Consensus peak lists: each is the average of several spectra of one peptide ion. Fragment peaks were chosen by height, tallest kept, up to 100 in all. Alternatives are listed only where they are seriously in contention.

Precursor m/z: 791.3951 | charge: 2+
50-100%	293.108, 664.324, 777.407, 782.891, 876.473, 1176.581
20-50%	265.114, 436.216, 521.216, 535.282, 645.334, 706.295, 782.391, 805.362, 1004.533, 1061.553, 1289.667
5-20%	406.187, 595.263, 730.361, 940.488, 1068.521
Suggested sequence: YEIDGQVLEVSMAK [firm]
Bond coverage: 9 of 13
Fragment annotation: y7 777.41, y8 876.47, b2 293.11, y11 1176.58, y6 664.32, y10 1061.55, a2 265.11, y12 1289.67, b4 521.22, y4 436.22, y12^2 645.33, y5 535.28, b7 805.36, b6 706.30, y9 1004.53, b3 406.19

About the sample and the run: The sample was prepared from Zea mays. Fragmentation | CID.